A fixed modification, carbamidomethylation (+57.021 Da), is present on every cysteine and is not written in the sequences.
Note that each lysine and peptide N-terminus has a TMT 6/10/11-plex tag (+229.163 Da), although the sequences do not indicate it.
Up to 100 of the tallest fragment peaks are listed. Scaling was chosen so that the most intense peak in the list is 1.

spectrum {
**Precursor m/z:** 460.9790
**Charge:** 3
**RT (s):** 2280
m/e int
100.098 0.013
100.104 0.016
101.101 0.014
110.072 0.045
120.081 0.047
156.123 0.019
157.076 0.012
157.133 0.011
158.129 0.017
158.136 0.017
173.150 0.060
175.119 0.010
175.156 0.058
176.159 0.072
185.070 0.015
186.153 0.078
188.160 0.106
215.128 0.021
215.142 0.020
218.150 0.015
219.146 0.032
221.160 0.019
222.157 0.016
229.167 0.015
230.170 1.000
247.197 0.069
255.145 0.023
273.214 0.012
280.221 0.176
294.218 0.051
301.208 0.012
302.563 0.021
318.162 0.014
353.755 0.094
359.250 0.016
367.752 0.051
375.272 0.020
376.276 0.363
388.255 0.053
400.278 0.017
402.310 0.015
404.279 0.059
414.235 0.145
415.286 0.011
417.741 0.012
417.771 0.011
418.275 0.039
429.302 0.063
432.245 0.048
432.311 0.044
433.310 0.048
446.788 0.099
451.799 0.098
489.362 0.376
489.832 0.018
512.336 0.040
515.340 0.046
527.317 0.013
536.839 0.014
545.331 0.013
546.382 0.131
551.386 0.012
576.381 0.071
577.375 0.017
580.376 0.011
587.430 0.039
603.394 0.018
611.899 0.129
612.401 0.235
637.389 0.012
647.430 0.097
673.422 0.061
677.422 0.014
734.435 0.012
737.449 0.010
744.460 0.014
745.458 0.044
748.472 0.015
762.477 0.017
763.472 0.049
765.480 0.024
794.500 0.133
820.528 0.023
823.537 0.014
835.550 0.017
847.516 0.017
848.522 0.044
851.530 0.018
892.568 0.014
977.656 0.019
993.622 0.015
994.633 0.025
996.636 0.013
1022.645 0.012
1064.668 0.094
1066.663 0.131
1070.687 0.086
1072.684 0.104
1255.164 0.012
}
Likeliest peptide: PRVRPGIK
Certainty: 80%
Peak annotations: 230.170 = cleaved tag, 489.362 = y2, 376.276 = y1, 546.382 = y3, 446.788 = b6++, 418.275 = b5++, 835.550 = b5, 400.278 = y5++, 359.250 = y1-NH3, 892.568 = b6

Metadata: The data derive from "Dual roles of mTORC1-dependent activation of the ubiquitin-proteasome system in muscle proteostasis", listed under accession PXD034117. Sample organism: Mus musculus. Experimental condition: material: skeletal muscle. The sample was digested using trypsin. Data acquired on Q Exactive HF.